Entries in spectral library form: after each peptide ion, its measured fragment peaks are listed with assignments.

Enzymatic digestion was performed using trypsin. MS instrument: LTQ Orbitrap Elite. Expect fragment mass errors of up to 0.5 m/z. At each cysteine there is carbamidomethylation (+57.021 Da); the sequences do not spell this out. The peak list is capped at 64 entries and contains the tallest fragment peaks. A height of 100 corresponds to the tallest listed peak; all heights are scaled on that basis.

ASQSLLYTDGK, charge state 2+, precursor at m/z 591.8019
[696.34, 100] [y6]
[503.61, 52]
[896.52, 45] [y8]
[469.24, 27] [b5-H2O]
[420.17, 27] [y4]
[512.91, 25] [y9^2]
[565.07, 25]
[763.43, 21] [b7]
[663.37, 19]
[487.36, 15] [b5]
[561.14, 13]
[809.53, 12] [y7]
[319.24, 12] [y3]
[1024.57, 12] [y9]
[556.20, 11] [y10^2]
[560.09, 10]
[494.76, 10]
[552.37, 10]
[374.21, 9] [b4]
[791.33, 9]
[501.81, 9]
[447.17, 8]
[1007.51, 8] [y9-NH3]
[254.12, 7]
[237.08, 7]
[451.23, 7]
[204.09, 7] [y2]
[511.32, 6]
[911.42, 6]
[555.11, 6]
[764.26, 6] [b7 isotope]
[662.35, 6]
[669.99, 5]
[765.27, 5]
[540.20, 5]
[544.10, 5]
[557.64, 5]
[563.53, 5]
[530.15, 5]
[441.07, 4]
[362.16, 4]
[910.53, 4]
[309.07, 4]
[398.13, 4]
[1036.58, 4] [b10]
[513.95, 4]
[600.40, 4] [b6]
[546.57, 4]
[529.03, 4]
[355.85, 4]
[864.43, 4] [b8]
[367.06, 4]
[678.33, 4] [y6-H2O]
[459.31, 4] [a5]
[523.50, 4]
[407.24, 3]
[425.29, 3]
[484.27, 3]
[547.25, 3]
[520.23, 3]
[495.86, 3]
[532.74, 3]
[722.38, 3]
[649.97, 3]
Conf.: 99%

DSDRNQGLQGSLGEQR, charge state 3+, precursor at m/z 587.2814
[489.28, 100] [y4]
[746.35, 54] [y7]
[560.29, 49] [a5]
[627.33, 44] [b12-H2O^2]
[551.34, 36]
[558.55, 34]
[553.11, 33]
[507.78, 33] [b9^2]
[435.14, 31]
[557.14, 30]
[428.84, 30]
[874.51, 29] [y8]
[547.04, 29]
[602.24, 28]
[886.42, 27] [b8]
[544.49, 27]
[443.61, 26]
[561.39, 26]
[541.86, 26]
[556.09, 23]
[499.25, 23]
[828.44, 22]
[513.90, 21]
[536.16, 21]
[773.36, 20] [b7]
[525.49, 20]
[618.47, 19]
[548.99, 19]
[520.21, 19]
[537.40, 18]
[636.41, 18] [b12^2]
[779.83, 17]
[485.12, 17]
[856.41, 17]
[554.16, 17]
[490.53, 17]
[526.44, 16]
[387.02, 16]
[539.49, 15]
[522.89, 15] [y10^2]
[605.15, 15]
[619.15, 15]
[630.22, 14]
[493.79, 14]
[555.10, 13]
[527.42, 13]
[532.48, 13]
[562.29, 13]
[824.01, 12]
[689.53, 12] [y6]
[504.91, 12]
[472.27, 12] [y4-NH3]
[728.38, 11] [y7-H2O]
[494.49, 11] [y9^2]
[542.80, 11]
[508.83, 11]
[676.91, 11]
[732.61, 11]
[564.46, 11]
[303.14, 11] [y2]
[378.23, 11]
[446.51, 10]
[432.24, 10] [y3]
[545.64, 10]
Conf.: 99%

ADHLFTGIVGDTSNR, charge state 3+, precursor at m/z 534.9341
[649.29, 100] [y6]
[855.48, 65] [b8]
[477.66, 54] [b9^2]
[592.29, 34] [y5]
[631.29, 33] [y6-H2O or y12-H2O^2]
[463.83, 33]
[374.67, 30] [y7^2]
[506.23, 26] [b10^2]
[428.24, 21] [b8^2]
[365.84, 18] [y7-H2O^2]
[468.82, 18] [b9-H2O^2]
[414.20, 18]
[614.39, 16] [b12^2]
[748.41, 14] [y7]
[376.22, 13] [y3]
[492.34, 10]
[841.41, 8]
[742.48, 7] [b7]
[455.28, 7]
[574.35, 7]
[419.25, 6]
[316.21, 6]
[442.52, 6]
[421.07, 5]
[912.64, 4]
[456.74, 4]
[497.43, 4]
[563.86, 4] [b11^2]
[377.05, 4] [y3 isotope]
[685.30, 4] [b6]
[454.29, 4]
[491.63, 4]
[898.40, 3]
[837.53, 3]
[480.88, 3]
[657.88, 3] [b13^2]
[701.52, 3]
[397.04, 3]
[954.68, 3] [b9]
[432.37, 3]
[650.15, 3] [y6 isotope]
[431.18, 3]
[578.22, 3]
[427.14, 2]
[412.17, 2]
[639.70, 2]
[807.49, 2]
[470.85, 2]
[584.04, 2]
[478.87, 2]
[730.45, 2]
[356.72, 2]
[593.35, 2] [y5 isotope]
[504.83, 2]
[502.57, 2]
[475.02, 2]
[746.43, 2]
[626.21, 2]
[600.36, 2]
[632.20, 2]
[659.82, 2]
[716.82, 2]
[392.81, 2]
[405.28, 2]
Conf.: 99%